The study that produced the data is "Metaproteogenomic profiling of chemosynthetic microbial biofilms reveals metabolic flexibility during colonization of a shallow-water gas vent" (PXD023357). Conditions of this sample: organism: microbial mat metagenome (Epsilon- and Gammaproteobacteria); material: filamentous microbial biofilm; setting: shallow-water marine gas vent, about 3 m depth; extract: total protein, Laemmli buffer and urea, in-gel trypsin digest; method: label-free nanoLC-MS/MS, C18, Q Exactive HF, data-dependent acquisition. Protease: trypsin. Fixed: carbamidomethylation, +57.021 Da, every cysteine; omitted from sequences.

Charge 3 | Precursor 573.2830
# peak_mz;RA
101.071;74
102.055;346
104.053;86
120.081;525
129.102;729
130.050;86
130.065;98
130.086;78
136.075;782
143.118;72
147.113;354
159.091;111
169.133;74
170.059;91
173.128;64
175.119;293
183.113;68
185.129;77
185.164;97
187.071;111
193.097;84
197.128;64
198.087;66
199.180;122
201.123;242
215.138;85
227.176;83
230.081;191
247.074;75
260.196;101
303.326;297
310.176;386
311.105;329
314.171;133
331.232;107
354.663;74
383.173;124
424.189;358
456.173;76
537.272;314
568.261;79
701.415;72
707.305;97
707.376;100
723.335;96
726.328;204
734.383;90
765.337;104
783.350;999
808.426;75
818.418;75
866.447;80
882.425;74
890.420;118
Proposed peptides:
* YM(+15.99)ILLGEVGGTEEYK - 0.50
* YM(+15.99)LLLGEVGGTEEYK - 0.50
These differ only by I and L, which have the same mass.
Assignments, assuming the first: 102.055 immonium E, 104.053 immonium M, 129.102 y1-H2O, 130.086 y1-NH3, 136.075 immonium Y, 147.113 y1, 187.071 internal-GE, 199.180 internal-IL-CO, 227.176 internal-IL, 310.176 y2, 311.105 b2, 354.663 y6-H2O 2+, 383.173 y7-H2O 2+, 424.189 b3, 537.272 b4, 568.261 y4, 707.376 b6, 726.328 y6, 765.337 y7-H2O, 783.350 y7, 818.418 b7-H2O, 882.425 y8